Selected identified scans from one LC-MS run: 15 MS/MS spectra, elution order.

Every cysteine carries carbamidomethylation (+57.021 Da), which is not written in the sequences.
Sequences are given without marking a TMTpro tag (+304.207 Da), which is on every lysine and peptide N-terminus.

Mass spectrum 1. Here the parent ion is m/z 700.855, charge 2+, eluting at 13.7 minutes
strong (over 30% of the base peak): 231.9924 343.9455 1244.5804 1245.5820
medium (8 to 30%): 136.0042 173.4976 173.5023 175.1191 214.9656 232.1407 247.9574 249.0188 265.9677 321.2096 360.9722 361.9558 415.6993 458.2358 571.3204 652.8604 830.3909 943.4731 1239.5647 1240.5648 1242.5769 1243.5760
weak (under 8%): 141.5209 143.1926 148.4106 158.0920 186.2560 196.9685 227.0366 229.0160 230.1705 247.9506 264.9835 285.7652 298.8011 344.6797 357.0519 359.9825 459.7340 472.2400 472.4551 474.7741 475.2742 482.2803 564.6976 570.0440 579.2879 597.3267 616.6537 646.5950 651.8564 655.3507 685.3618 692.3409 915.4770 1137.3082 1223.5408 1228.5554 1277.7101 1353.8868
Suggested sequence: NCHNLPEGR (prob. 99%)
Modifications: only the fixed ones | Elemental formula: C51[13C]7H94N18[15N]2O18S | Calculated mass: 1399.6951 Da | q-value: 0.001 | Observed mass: 1399.695 Da
Ions assigned:
m/z 158.0920: y1-NH3
m/z 175.1191: y1
m/z 232.1407: y2
m/z 415.6993: b4^2+
m/z 458.2358: y4
m/z 472.2400: b5^2+
m/z 571.3204: y5
m/z 579.2879: b2
m/z 685.3618: y6
m/z 692.3409: prec-NH3^2+
m/z 830.3909: b4
m/z 915.4770: a5
m/z 943.4731: b5

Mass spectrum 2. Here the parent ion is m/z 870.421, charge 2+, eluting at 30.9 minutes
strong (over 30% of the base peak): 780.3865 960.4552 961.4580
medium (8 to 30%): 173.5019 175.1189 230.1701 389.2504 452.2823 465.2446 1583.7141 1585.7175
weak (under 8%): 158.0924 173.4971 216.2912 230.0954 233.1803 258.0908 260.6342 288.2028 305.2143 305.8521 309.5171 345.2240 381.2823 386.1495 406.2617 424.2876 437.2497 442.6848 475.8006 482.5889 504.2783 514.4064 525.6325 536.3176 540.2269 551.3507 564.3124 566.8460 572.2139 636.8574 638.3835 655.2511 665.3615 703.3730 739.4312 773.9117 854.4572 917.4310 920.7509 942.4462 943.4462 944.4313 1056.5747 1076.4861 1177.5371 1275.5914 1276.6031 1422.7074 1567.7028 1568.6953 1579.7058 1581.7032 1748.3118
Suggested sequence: CVTDPCQADTIR (prob. 99%)
Modifications: only the fixed ones | Elemental formula: C64[13C]7H119N19[15N]2O25S2 | Calculated mass: 1738.8303 Da | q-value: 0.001 | Observed mass: 1738.827 Da
Ions assigned:
m/z 158.0924: y1-NH3
m/z 175.1189: y1
m/z 230.0954: PC-CO internal
m/z 258.0908: PC internal
m/z 288.2028: y2
m/z 305.2143: intact tag
m/z 386.1495: PCQ internal
m/z 389.2504: y3
m/z 437.2497: a1
m/z 465.2446: b1
m/z 504.2783: y4
m/z 536.3176: a2
m/z 564.3124: b2
m/z 572.2139: PCQAD internal
m/z 665.3615: b3
m/z 703.3730: y6
m/z 780.3865: b4
m/z 942.4462: y8-H2O
m/z 943.4462: y8-H2O M+1
m/z 960.4552: y8
m/z 1275.5914: y11

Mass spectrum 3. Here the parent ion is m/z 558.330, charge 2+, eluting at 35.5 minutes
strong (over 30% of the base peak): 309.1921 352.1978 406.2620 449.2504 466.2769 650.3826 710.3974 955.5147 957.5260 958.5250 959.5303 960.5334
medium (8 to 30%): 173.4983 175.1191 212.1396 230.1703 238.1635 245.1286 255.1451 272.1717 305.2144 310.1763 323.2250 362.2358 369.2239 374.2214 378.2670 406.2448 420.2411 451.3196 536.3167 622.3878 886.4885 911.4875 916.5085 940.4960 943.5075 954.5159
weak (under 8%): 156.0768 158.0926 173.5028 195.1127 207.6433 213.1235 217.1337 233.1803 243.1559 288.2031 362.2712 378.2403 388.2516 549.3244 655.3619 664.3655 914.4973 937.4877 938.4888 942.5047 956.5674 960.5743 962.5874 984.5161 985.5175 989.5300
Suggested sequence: TPFPPPR (prob. 95%)
Modifications: only the fixed ones | Elemental formula: C47[13C]7H83N11[15N]2O12 | Calculated mass: 1114.6460 Da | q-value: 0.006 | Observed mass: 1114.645 Da
Ions assigned:
m/z 158.0926: y1-NH3
m/z 175.1191: y1
m/z 195.1127: PP internal
m/z 217.1337: PF-CO internal
m/z 245.1286: PF internal
m/z 255.1451: y2-NH3
m/z 272.1717: y2
m/z 305.2144: intact tag
m/z 352.1978: y3-NH3
m/z 369.2239: y3
m/z 378.2670: a1
m/z 406.2620: b1
m/z 449.2504: y4-NH3
m/z 466.2769: y4
m/z 549.3244: prec-H2O^2+
m/z 622.3878: a3
m/z 650.3826: b3
m/z 710.3974: y6

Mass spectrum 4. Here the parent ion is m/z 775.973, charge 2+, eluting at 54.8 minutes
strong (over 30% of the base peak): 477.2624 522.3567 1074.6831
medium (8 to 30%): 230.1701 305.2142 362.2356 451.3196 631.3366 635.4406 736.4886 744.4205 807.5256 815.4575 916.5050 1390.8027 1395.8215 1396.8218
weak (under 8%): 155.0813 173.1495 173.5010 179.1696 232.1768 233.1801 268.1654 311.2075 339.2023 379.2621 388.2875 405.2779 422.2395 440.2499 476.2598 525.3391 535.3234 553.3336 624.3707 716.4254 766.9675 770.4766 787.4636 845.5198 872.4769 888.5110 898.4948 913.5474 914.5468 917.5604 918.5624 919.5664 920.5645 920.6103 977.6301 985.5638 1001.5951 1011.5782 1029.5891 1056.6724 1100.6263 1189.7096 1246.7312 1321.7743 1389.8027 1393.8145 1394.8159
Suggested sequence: GDPGLATIAK (prob. 99%)
Modifications: only the fixed ones | Elemental formula: C57[13C]14H121N13[15N]4O20 | Calculated mass: 1549.9325 Da | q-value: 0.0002 | Observed mass: 1549.931 Da
Ions assigned:
m/z 155.0813: PG internal
m/z 268.1654: PGL internal
m/z 305.2142: intact tag
m/z 339.2023: PGLA internal
m/z 362.2356: b1
m/z 440.2499: PGLAT internal
m/z 451.3196: y1
m/z 477.2624: b2
m/z 522.3567: y2
m/z 553.3336: PGLATI internal
m/z 631.3366: b4
m/z 635.4406: y3
m/z 716.4254: a5
m/z 736.4886: y4
m/z 744.4205: b5
m/z 766.9675: prec-H2O^2+
m/z 787.4636: a6
m/z 807.5256: y5
m/z 815.4575: b6
m/z 888.5110: a7
m/z 898.4948: b7-H2O
m/z 916.5050: b7
m/z 920.6103: y6
m/z 977.6301: y7
m/z 1001.5951: a8
m/z 1011.5782: b8-H2O
m/z 1029.5891: b8
m/z 1056.6724: y8-H2O
m/z 1074.6831: y8
m/z 1100.6263: b9
m/z 1189.7096: y9

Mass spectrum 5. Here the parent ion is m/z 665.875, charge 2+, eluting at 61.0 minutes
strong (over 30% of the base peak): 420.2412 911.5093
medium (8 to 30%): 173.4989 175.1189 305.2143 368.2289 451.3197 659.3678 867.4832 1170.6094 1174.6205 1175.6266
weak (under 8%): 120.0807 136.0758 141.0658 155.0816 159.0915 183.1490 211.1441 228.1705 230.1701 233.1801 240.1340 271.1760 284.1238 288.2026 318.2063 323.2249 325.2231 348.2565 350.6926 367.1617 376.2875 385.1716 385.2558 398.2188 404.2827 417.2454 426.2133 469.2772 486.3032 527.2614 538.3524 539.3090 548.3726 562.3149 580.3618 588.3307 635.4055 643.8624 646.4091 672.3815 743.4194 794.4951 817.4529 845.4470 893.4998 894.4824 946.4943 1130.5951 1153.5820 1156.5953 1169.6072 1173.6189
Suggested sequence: DPAAWTPLR (prob. 99%)
Modifications: only the fixed ones | Elemental formula: C55[13C]7H96N14[15N]2O16 | Calculated mass: 1329.7366 Da | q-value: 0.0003 | Observed mass: 1329.735 Da
Ions assigned:
m/z 159.0915: immonium W
m/z 175.1189: y1
m/z 183.1490: PL-CO internal
m/z 211.1441: PL internal
m/z 240.1340: PAA internal
m/z 271.1760: y2-NH3
m/z 288.2026: y2
m/z 305.2143: intact tag
m/z 368.2289: y3-NH3
m/z 385.2558: y3
m/z 420.2412: b1
m/z 426.2133: PAAW internal
m/z 469.2772: y4-NH3
m/z 486.3032: y4
m/z 527.2614: PAAWT internal
m/z 588.3307: b3
m/z 659.3678: b4
m/z 672.3815: y5
m/z 743.4194: y6
m/z 817.4529: a5
m/z 845.4470: b5
m/z 893.4998: y8-H2O
m/z 894.4824: y8-NH3
m/z 911.5093: y8
m/z 946.4943: b6

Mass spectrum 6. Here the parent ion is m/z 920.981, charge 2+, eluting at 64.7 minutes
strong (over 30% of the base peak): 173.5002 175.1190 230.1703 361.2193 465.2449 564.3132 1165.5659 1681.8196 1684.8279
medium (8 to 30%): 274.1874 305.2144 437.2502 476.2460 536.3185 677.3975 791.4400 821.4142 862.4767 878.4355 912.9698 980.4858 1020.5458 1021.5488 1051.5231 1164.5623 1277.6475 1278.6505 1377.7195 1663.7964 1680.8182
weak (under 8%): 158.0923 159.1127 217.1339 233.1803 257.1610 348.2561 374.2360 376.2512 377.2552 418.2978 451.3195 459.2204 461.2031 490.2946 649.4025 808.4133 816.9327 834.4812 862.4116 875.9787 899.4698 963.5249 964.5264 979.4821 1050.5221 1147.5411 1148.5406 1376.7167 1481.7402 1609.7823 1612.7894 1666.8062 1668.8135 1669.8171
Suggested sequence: CVINATGPFTDSVR (prob. 99%)
Modifications: only the fixed ones | Elemental formula: C73[13C]7H130N20[15N]2O25S | Calculated mass: 1839.9474 Da | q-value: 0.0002 | Observed mass: 1839.947 Da
Ions assigned:
m/z 158.0923: y1-NH3
m/z 175.1190: y1
m/z 257.1610: y2-NH3
m/z 274.1874: y2
m/z 305.2144: intact tag
m/z 361.2193: y3
m/z 437.2502: a1
m/z 459.2204: y4-NH3
m/z 461.2031: PFTD internal
m/z 465.2449: b1
m/z 476.2460: y4
m/z 536.3185: a2
m/z 564.3132: b2
m/z 649.4025: a3
m/z 677.3975: b3
m/z 791.4400: b4
m/z 821.4142: y7
m/z 834.4812: a5
m/z 862.4767: b5
m/z 878.4355: y8
m/z 963.5249: b6
m/z 979.4821: y9
m/z 1020.5458: b7
m/z 1021.5488: b7 M+1
m/z 1050.5221: y10
m/z 1147.5411: y11-NH3
m/z 1148.5406: y11-NH3 M+1
m/z 1164.5623: y11
m/z 1277.6475: y12
m/z 1376.7167: y13

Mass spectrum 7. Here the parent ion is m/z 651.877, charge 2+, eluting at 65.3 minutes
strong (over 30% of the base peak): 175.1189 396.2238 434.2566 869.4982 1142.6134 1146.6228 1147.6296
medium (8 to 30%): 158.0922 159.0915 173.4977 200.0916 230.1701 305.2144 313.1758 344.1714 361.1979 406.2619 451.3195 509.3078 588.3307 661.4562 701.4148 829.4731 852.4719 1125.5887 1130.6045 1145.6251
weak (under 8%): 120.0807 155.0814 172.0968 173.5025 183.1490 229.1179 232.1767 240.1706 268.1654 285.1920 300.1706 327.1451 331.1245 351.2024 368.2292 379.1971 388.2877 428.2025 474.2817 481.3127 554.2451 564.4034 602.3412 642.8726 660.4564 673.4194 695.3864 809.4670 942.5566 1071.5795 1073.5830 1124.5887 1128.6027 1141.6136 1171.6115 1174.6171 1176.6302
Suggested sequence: EPGLQIWR (prob. 99%)
Modifications: only the fixed ones | Elemental formula: C54[13C]7H96N14[15N]2O15 | Calculated mass: 1301.7417 Da | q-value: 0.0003 | Observed mass: 1301.739 Da
Ions assigned:
m/z 158.0922: y1-NH3
m/z 159.0915: immonium W
m/z 175.1189: y1
m/z 268.1654: PGL internal
m/z 305.2144: intact tag
m/z 344.1714: y2-NH3
m/z 361.1979: y2
m/z 396.2238: PGLQ internal
m/z 406.2619: a1
m/z 434.2566: b1
m/z 474.2817: y3
m/z 509.3078: PGLQI internal
m/z 588.3307: b3
m/z 602.3412: y4
m/z 642.8726: prec-H2O^2+
m/z 673.4194: a4
m/z 695.3864: PGLQIW internal
m/z 701.4148: b4
m/z 829.4731: b5
m/z 852.4719: y7-NH3
m/z 869.4982: y7
m/z 942.5566: b6

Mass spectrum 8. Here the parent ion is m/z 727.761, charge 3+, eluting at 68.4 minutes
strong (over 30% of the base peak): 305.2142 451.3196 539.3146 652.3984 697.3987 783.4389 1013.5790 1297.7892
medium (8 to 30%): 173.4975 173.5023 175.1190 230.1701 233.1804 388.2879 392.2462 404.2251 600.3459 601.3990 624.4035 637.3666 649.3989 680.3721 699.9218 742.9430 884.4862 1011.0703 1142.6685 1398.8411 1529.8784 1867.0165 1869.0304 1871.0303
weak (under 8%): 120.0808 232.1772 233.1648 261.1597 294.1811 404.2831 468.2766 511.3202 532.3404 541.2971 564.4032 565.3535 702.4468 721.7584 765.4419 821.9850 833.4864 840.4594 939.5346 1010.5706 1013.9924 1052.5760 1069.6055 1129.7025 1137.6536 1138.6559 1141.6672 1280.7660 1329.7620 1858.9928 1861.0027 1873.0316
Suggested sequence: SFLMTPAKPPVTQR (prob. 99%)
Modifications: only the fixed ones | Elemental formula: C87[13C]14H167N21[15N]4O25S | Calculated mass: 2180.2637 Da | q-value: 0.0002 | Observed mass: 2180.261 Da
Ions assigned:
m/z 120.0808: immonium F
m/z 175.1190: y1
m/z 233.1648: FL-CO internal
m/z 261.1597: FL internal
m/z 294.1811: PPV internal
m/z 305.2142: intact tag
m/z 392.2462: b1
m/z 404.2251: y3
m/z 511.3202: a2
m/z 539.3146: b2
m/z 565.3535: y7^2+
m/z 600.3459: y5
m/z 601.3990: PAK internal
m/z 624.4035: a3
m/z 649.3989: y9^2+
m/z 652.3984: b3
m/z 680.3721: y6-NH3
m/z 697.3987: y6
m/z 699.9218: y10^2+
m/z 702.4468: TPAK internal
m/z 721.7584: prec-H2O^3+
m/z 742.9430: b8^2+
m/z 765.4419: y11^2+
m/z 783.4389: b4
m/z 821.9850: y12^2+
m/z 884.4862: b5
m/z 1052.5760: b7
m/z 1129.7025: y7
m/z 1280.7660: y9-NH3
m/z 1297.7892: y9
m/z 1398.8411: y10
m/z 1529.8784: y11

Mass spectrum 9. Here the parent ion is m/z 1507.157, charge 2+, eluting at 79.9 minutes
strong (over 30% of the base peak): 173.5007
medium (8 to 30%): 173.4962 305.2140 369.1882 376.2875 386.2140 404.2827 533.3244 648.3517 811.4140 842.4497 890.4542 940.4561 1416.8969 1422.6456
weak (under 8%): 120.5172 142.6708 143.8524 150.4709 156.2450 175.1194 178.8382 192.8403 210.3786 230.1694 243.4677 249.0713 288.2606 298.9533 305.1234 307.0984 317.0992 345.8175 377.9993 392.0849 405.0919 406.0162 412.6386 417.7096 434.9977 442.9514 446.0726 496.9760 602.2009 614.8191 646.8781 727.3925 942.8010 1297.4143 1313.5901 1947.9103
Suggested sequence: VEDYEPYPDDGM[Oxidation]GYGDYPMLPNR (prob. 90%)
Modifications: oxidation on M12 | Elemental formula: C127[13C]7H190N28[15N]2O45S2 | Calculated mass: 3012.3118 Da | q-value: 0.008 | Observed mass: 3012.299 Da
Ions assigned:
m/z 175.1194: y1
m/z 305.2140: intact tag
m/z 369.1882: y3-NH3
m/z 376.2875: a1
m/z 386.2140: y3
m/z 404.2827: b1
m/z 533.3244: b2
m/z 648.3517: b3
m/z 727.3925: y6
m/z 811.4140: b4
m/z 890.4542: y7
m/z 940.4561: b5
m/z 1422.6456: y13-CH4SO

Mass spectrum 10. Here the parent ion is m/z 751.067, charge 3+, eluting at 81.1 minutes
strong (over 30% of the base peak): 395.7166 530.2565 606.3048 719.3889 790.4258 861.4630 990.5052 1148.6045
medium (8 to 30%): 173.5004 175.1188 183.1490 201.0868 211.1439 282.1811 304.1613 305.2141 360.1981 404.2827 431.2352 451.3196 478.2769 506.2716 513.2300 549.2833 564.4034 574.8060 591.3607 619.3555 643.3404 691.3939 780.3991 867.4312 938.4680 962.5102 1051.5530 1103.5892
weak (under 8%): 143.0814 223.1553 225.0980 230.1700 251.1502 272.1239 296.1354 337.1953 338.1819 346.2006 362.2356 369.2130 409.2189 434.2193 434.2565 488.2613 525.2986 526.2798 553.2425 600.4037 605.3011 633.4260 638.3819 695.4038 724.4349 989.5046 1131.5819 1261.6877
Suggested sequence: EDGIAAEIPLASHIPEER (prob. 99%)
Modifications: only the fixed ones | Elemental formula: C92[13C]7H160N24[15N]2O33 | Calculated mass: 2250.1817 Da | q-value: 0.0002 | Observed mass: 2250.179 Da
Ions assigned:
m/z 143.0814: AA internal
m/z 175.1188: y1
m/z 183.1490: IP-CO internal
m/z 201.0868: AE internal
m/z 211.1439: IP internal
m/z 223.1553: HI-CO internal
m/z 225.0980: SH internal
m/z 251.1502: HI internal
m/z 272.1239: AAE internal
m/z 282.1811: PLA internal
m/z 296.1354: ASH internal
m/z 304.1613: y2
m/z 305.2141: intact tag
m/z 338.1819: SHI internal
m/z 369.2130: PLAS internal
m/z 409.2189: LASH internal
m/z 434.2193: y7^2+
m/z 434.2565: b1
m/z 506.2716: PLASH internal
m/z 513.2300: y4-NH3
m/z 526.2798: y9^2+
m/z 530.2565: y4
m/z 549.2833: b2
m/z 574.8060: y10^2+
m/z 606.3048: b3
m/z 619.3555: PLASHI internal
m/z 643.3404: y5
m/z 691.3939: a4
m/z 719.3889: b4
m/z 780.3991: y6
m/z 790.4258: b5
m/z 861.4630: b6
m/z 867.4312: y7
m/z 938.4680: y8
m/z 962.5102: a7
m/z 990.5052: b7
m/z 1051.5530: y9
m/z 1103.5892: b8
m/z 1131.5819: y10-NH3
m/z 1148.6045: y10
m/z 1261.6877: y11

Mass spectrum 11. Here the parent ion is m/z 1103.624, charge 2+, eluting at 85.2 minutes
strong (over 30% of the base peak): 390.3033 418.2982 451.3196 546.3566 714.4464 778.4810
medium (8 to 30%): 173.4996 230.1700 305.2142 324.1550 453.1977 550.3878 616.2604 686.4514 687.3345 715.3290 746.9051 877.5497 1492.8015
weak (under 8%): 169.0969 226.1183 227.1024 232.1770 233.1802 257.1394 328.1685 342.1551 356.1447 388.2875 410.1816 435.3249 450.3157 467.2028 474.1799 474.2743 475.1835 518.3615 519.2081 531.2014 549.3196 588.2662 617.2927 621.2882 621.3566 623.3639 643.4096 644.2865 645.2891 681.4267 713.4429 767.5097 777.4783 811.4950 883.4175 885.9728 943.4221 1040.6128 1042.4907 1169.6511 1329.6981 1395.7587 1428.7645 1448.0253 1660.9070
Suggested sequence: IQPAPPEEYVPMVK (prob. 99%)
Modifications: only the fixed ones | Elemental formula: C90[13C]14H166N18[15N]4O27S | Calculated mass: 2205.2365 Da | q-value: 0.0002 | Observed mass: 2205.233 Da
Ions assigned:
m/z 169.0969: PA internal
m/z 226.1183: QP internal
m/z 227.1024: PE internal
m/z 305.2142: intact tag
m/z 324.1550: PPE internal
m/z 328.1685: VPM internal
m/z 356.1447: PEE internal
m/z 390.3033: a1
m/z 418.2982: b1
m/z 451.3196: y1
m/z 453.1977: PPEE internal
m/z 518.3615: a2
m/z 519.2081: PEEY internal
m/z 546.3566: b2
m/z 550.3878: y2
m/z 616.2604: PPEEY internal
m/z 621.2882: PAPPEE internal
m/z 643.4096: b3
m/z 681.4267: y3
m/z 686.4514: a4
m/z 714.4464: b4
m/z 715.3290: PPEEYV internal
m/z 746.9051: y10^2+
m/z 778.4810: y4
m/z 811.4950: b5
m/z 877.5497: y5
m/z 885.9728: y13-H2O^2+
m/z 1040.6128: y6
m/z 1169.6511: y7
m/z 1329.6981: b9
m/z 1395.7587: y9
m/z 1428.7645: b10
m/z 1492.8015: y10
m/z 1660.9070: y12

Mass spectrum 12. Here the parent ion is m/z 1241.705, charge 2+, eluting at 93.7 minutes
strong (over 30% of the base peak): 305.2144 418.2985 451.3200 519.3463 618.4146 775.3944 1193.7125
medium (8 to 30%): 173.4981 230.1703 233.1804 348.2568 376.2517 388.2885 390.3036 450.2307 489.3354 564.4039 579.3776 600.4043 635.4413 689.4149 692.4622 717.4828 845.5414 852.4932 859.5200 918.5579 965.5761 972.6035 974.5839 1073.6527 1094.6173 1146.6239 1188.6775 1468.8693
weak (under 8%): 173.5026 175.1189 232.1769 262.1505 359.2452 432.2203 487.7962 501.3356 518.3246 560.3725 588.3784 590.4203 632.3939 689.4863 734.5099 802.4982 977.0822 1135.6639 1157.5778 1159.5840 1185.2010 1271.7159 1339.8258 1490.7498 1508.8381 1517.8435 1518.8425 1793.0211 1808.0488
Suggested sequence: ITVVQEVDTVEICGALK (prob. 99%)
Modifications: only the fixed ones | Elemental formula: C97[13C]14H190N22[15N]4O34S | Calculated mass: 2481.4010 Da | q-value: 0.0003 | Observed mass: 2481.395 Da
Ions assigned:
m/z 305.2144: intact tag
m/z 390.3036: a1
m/z 418.2985: b1
m/z 451.3200: y1
m/z 501.3356: b2-H2O
m/z 519.3463: b2
m/z 564.4039: y2
m/z 590.4203: a3
m/z 600.4043: b3-H2O
m/z 618.4146: b3
m/z 635.4413: y3
m/z 689.4863: a4
m/z 692.4622: y4
m/z 717.4828: b4
m/z 845.5414: b5
m/z 852.4932: y5
m/z 965.5761: y6
m/z 974.5839: b6
m/z 1073.6527: b7
m/z 1094.6173: y7
m/z 1188.6775: b8
m/z 1271.7159: b9-H2O
m/z 1508.8381: y11
m/z 1517.8435: b11
m/z 1518.8425: b11 M+1

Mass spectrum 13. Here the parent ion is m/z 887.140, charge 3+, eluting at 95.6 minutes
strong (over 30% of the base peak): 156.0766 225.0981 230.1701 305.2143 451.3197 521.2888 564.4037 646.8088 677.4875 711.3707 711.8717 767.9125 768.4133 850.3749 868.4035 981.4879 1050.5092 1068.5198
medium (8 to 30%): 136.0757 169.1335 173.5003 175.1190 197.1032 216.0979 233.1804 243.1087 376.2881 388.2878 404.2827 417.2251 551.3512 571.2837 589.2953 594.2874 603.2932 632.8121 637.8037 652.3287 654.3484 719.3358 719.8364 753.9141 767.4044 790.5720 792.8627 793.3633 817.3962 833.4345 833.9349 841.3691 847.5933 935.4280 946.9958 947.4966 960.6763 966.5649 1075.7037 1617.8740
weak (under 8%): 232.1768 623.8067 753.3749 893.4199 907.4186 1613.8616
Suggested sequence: TDMTDISHSYEDLGLLLK (prob. 99%)
Modifications: only the fixed ones | Elemental formula: C105[13C]14H193N23[15N]4O38S | Calculated mass: 2658.4072 Da | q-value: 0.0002 | Observed mass: 2658.398 Da
Ions assigned:
m/z 136.0757: immonium Y
m/z 197.1032: SH-CO internal
m/z 225.0981: SH internal
m/z 305.2143: intact tag
m/z 451.3197: y1
m/z 521.2888: b2
m/z 564.4037: y2
m/z 594.2874: b8-H2O^2+
m/z 603.2932: b8^2+
m/z 637.8037: b9-H2O^2+
m/z 646.8088: b9^2+
m/z 652.3287: b3
m/z 677.4875: y3
m/z 719.3358: b10-H2O^2+
m/z 719.8364: b10-H2O^2+ M+1
m/z 753.3749: b4
m/z 790.5720: y4
m/z 792.8627: b11^2+
m/z 793.3633: b11^2+ M+1
m/z 841.3691: b12-H2O^2+
m/z 847.5933: y5
m/z 850.3749: b12^2+
m/z 868.4035: b5
m/z 935.4280: b14^2+
m/z 960.6763: y6
m/z 981.4879: b6
m/z 1050.5092: b7-H2O
m/z 1068.5198: b7
m/z 1075.7037: y7

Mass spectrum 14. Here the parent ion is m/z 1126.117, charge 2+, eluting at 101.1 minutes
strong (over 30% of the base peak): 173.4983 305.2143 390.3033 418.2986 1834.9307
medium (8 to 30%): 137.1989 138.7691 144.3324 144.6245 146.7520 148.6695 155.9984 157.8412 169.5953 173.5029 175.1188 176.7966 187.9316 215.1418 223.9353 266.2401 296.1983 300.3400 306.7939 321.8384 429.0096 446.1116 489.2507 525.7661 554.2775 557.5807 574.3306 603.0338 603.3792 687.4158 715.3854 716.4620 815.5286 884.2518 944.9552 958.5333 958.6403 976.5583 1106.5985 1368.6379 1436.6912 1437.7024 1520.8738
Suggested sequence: IANLVSEDEAAFLASLQR (prob. 90%)
Modifications: only the fixed ones | Elemental formula: C93[13C]7H164N24[15N]2O32 | Calculated mass: 2250.2181 Da | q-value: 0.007 | Observed mass: 2250.219 Da
Ions assigned:
m/z 175.1188: y1
m/z 305.2143: intact tag
m/z 390.3033: a1
m/z 418.2986: b1
m/z 574.3306: y5
m/z 603.3792: b3
m/z 687.4158: y6
m/z 716.4620: b4
m/z 815.5286: b5
m/z 976.5583: y9
m/z 1436.6912: y13
m/z 1437.7024: y13 M+1

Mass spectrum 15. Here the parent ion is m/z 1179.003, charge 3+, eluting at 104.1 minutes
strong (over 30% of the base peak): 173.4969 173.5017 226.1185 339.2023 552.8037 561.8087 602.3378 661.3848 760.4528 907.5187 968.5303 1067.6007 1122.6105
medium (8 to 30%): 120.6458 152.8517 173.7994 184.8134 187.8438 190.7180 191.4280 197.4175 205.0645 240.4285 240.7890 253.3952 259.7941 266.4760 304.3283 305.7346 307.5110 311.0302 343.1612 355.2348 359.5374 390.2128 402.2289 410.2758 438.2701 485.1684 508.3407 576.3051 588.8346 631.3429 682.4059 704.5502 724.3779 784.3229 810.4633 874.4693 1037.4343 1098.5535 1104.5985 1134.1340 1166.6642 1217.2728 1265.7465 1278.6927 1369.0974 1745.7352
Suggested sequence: LQDVFNTVGADIIQLPQIVVVGTQSSGK (prob. 90%)
Modifications: only the fixed ones | Elemental formula: C146[13C]14H266N36[15N]4O48 | Calculated mass: 3533.9954 Da | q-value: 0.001 | Observed mass: 3533.987 Da
Ions assigned:
m/z 339.2023: QLP internal
m/z 343.1612: QDV internal
m/z 355.2348: IIQ internal
m/z 438.2701: PQIV internal
m/z 508.3407: y2
m/z 661.3848: b3
m/z 682.4059: y4
m/z 760.4528: b4
m/z 810.4633: y5
m/z 907.5187: b5
m/z 968.5303: y7
m/z 1067.6007: y8
m/z 1104.5985: b7-H2O
m/z 1122.6105: b7
m/z 1166.6642: y9
m/z 1265.7465: y10
m/z 1278.6927: b9

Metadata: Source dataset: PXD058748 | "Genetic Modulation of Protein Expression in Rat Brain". The origin of the sample is Rattus norvegicus. Sample details: material: whole brain. Protease used: trypsin. MS2 spectra: HCD, acquired on Orbitrap Fusion.